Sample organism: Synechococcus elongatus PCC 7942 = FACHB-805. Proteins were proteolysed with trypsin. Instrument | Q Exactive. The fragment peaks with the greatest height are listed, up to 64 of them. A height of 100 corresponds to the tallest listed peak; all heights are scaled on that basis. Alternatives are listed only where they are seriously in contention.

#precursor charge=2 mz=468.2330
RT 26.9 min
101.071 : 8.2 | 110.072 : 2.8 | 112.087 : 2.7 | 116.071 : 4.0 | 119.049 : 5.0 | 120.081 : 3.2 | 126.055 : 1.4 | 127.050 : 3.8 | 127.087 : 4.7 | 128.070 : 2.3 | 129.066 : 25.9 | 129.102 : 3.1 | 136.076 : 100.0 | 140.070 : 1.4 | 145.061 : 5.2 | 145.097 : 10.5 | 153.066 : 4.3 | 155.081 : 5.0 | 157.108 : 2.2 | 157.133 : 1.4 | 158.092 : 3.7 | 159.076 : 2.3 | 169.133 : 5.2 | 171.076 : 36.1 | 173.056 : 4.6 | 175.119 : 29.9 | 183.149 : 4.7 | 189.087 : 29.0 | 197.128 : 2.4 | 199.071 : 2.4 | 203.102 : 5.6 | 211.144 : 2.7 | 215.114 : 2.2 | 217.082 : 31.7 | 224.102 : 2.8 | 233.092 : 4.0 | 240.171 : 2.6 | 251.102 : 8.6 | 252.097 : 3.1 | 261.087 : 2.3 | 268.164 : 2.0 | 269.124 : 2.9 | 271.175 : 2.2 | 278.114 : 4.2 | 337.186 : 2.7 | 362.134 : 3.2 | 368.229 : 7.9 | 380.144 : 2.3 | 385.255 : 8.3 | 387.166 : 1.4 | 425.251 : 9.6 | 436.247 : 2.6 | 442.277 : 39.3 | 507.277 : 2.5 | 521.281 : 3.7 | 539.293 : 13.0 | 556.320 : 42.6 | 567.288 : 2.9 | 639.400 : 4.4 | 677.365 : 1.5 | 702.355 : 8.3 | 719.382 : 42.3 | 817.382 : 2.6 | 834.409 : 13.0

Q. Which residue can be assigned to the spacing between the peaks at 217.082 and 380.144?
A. The residue mass of tyrosine (Y) is 163.063, which matches the gap of 163.062.

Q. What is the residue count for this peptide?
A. Length: 8 residues.

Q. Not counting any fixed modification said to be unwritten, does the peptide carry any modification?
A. None.

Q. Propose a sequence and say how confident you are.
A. TDYNGPIR
Confidence in the match: 99%

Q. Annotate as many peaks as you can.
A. 112.087 imm. R-NH3, 127.087 GP-CO internal, 136.076 imm. Y, 155.081 GP internal, 157.108 y1-H2O, 158.092 y1-NH3, 175.119 y1, 183.149 PI-CO internal, 189.087 a2, 199.071 b2-H2O, 211.144 PI internal, 217.082 b2, 268.164 GPI internal, 269.124 NGP internal, 271.175 y2-NH3, 278.114 YN internal, 362.134 b3-H2O, 368.229 y3-NH3, 380.144 b3, 385.255 y3, 425.251 y4-NH3, 442.277 y4, 539.293 y5-NH3, 556.320 y5, 702.355 y6-NH3, 719.382 y6, 817.382 y7-NH3, 834.409 y7

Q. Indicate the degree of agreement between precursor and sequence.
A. Calculated m/z: 468.2327; error: +0.6 ppm.

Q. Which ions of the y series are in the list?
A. y1, y3, y4, y5, y6 and y7.